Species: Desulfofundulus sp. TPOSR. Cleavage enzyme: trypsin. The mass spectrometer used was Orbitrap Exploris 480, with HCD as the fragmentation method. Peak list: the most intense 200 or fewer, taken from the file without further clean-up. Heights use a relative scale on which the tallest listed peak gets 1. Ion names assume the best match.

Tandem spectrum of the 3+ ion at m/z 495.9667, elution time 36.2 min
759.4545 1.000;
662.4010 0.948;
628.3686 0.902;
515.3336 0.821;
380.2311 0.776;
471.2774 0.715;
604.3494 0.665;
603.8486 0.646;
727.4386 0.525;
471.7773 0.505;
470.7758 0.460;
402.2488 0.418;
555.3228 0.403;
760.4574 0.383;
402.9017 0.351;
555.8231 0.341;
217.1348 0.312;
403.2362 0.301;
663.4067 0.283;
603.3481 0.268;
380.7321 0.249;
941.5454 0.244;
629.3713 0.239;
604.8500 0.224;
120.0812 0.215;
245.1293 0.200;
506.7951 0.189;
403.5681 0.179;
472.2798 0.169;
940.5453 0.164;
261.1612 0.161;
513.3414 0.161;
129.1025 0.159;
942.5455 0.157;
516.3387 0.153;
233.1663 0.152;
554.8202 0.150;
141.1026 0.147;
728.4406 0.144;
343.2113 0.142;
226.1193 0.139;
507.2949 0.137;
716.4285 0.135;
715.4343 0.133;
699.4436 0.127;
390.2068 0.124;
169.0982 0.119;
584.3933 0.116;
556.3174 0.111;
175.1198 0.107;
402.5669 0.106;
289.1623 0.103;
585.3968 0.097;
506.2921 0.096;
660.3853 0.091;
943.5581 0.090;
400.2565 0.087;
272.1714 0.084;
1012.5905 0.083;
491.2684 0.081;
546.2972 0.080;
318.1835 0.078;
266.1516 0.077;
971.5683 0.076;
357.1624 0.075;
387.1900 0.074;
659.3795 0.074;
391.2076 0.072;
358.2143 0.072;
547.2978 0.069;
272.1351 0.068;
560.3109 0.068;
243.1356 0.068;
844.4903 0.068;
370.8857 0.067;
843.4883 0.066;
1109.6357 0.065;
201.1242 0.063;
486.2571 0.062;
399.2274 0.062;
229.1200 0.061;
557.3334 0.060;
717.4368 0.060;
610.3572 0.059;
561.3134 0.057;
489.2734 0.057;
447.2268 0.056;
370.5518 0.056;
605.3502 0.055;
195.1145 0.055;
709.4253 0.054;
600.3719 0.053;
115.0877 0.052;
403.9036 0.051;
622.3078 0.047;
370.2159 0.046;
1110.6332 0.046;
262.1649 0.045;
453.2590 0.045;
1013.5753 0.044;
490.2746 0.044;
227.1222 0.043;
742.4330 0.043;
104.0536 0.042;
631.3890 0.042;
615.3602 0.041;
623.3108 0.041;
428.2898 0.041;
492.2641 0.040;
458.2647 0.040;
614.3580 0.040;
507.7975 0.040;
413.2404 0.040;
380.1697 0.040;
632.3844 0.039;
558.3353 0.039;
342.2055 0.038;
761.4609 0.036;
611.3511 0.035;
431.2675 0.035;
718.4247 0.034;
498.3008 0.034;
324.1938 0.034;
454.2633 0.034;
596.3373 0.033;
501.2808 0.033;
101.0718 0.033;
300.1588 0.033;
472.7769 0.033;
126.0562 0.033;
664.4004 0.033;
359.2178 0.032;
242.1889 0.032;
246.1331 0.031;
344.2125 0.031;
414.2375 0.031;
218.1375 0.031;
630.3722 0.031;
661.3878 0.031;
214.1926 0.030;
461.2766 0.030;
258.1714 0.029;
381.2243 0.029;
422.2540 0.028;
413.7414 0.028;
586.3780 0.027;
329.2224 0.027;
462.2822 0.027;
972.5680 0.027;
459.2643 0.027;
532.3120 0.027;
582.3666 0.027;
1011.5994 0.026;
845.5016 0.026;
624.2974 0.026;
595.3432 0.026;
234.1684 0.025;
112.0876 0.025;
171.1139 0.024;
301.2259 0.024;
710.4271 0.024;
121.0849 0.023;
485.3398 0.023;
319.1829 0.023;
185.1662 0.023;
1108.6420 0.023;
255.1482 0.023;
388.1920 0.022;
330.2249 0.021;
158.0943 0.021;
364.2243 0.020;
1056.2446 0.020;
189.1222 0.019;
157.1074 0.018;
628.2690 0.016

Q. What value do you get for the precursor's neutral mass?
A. 1484.878 Da, where the mass equals 3 times (m/z − 1.00728).

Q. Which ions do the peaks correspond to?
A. 175.12: y1, 289.16: y2, 402.25: y3, 515.33: y4, 258.17: y4²⁺, 662.40: y5, 759.45: y6, 380.23: y6²⁺, 242.19: b2, 329.22: b3, 400.26: b4, 513.34: b5, 628.37: b6, 727.44: b7, 364.22: b7²⁺, 971.57: b9, 157.11: y1-H2O, 158.09: y1-NH3, 272.14: y2-NH3, 498.30: y4-NH3, 742.43: y6-NH3, 610.36: b6-H2O, 709.43: b7-H2O, 214.19: a2, 301.23: a3, 600.37: a6, 699.44: a7, 201.12: internal LS, 217.13: internal PF-CO, 229.12: internal ID, 245.13: internal PF, 300.16: internal AID, 358.21: internal PFL, 387.19: internal SAID, 399.23: internal AIDV, 112.09: imm(R-NH3), 120.08: imm(F), 121.08: imm(F) iso1, 218.14: internal PF-CO iso1, 246.13: internal PF iso1, 359.22: internal PFL iso1, 380.73: y6²⁺ iso1, 388.19: internal SAID iso1, 516.34: y4 iso1, 629.37: b6 iso1, 630.37: b6 iso2, 663.41: y5 iso1, 710.43: b7-H2O iso1, 728.44: b7 iso1, 760.46: y6 iso1, 761.46: y6 iso2, 972.57: b9 iso1

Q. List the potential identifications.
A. KLSAIDVPFLLNR
Match confidence: 99%
Apparently also in the isolation window: FLEVIGLPPAPQMIKAPR (4+), giving 261.16: b2, 272.17: y2, 343.21: y3, 390.21: b3, 489.27: b4, 584.39: y5, 659.38: b6, 715.43: y6, 843.49: y7, 940.55: y8, 1108.64: y10